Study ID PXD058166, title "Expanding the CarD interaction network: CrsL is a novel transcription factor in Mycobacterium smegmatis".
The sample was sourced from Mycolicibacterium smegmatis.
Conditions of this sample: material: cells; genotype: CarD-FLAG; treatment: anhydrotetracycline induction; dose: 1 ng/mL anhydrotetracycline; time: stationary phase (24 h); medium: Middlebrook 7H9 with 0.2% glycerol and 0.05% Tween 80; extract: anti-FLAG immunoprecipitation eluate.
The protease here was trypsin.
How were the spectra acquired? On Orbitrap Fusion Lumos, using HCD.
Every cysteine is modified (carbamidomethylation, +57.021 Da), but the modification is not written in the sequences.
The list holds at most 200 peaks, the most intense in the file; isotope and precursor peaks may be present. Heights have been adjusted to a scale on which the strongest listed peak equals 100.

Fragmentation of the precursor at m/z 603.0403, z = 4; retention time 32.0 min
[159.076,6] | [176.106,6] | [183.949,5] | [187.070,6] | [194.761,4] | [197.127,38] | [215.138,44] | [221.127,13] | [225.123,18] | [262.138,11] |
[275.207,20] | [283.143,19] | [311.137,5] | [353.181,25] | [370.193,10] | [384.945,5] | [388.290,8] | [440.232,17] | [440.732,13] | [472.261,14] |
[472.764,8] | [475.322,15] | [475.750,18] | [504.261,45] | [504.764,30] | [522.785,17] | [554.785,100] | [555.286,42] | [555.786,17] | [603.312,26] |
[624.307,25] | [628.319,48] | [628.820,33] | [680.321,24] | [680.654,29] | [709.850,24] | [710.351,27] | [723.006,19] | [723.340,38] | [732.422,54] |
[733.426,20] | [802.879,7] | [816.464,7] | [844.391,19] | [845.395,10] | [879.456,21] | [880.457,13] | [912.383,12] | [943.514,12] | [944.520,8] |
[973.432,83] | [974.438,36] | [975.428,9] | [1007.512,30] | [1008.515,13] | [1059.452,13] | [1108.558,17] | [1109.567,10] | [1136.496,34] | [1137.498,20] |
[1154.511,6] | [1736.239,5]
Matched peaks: {"275.207": "y2 +KK", "388.290": "y3 +I", "475.322": "y4 +S", "732.422": "y7 +GAE", "879.456": "y8 +M[Oxidation]", "440.232": "y8++", "475.750": "y9++ +A", "1007.512": "y10 +G", "504.261": "y10++", "1108.558": "y11 +T", "554.785": "y11++", "370.193": "y11+++", "628.319": "y12++ +F", "709.850": "y13++ +Y", "802.879": "y15++ +GE", "680.321": "y18+++ +DRY", "723.006": "y19+++ +Q", "1154.511": "b9", "943.514": "y10-CH4SO", "472.261": "y10-CH4SO++", "522.785": "y11-CH4SO++", "225.123": "b2-H2O", "353.181": "b3-H2O", "624.307": "b5-H2O", "844.391": "b7-H2O", "973.432": "b8-H2O", "1136.496": "b9-H2O", "1059.452": "b19-NH3++", "215.138": "a2", "159.076": "internal TG", "187.070": "internal GE", "283.143": "internal YF-CO", "311.137": "internal YF", "440.732": "y8++ 13C", "472.764": "y10-CH4SO++ 13C", "504.764": "y10++ 13C", "555.286": "y11++ 13C", "555.786": "y11++ 13C2", "628.820": "y12++ 13C", "680.654": "y18+++ 13C", "710.351": "y13++ 13C", "723.340": "y19+++ 13C", "733.426": "y7 13C", "845.395": "b7-H2O 13C", "880.457": "y8 13C", "944.520": "y10-CH4SO 13C", "974.438": "b8-H2O 13C", "1008.515": "y10 13C", "1109.567": "y11 13C", "1137.498": "b9-H2O 13C"}
Candidate: ELQDRYGEYFTGAM[Oxidation]GAESIKK (confidence 99%)
Chemical formula: C105H161N27O36S | Precursor mass error: +0.1 ppm | Explained intensity: 89% | Cleavages seen: 13 of 20 | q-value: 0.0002 | Protein match: DNA-directed RNA polymerase subunit beta' (rpoC, A0QS66) | Location: 243-263 | Measured neutral mass: 2408.132 Da | Stretches of unproven order: E1-L2, D4-Y6, G7-E8, G15-E17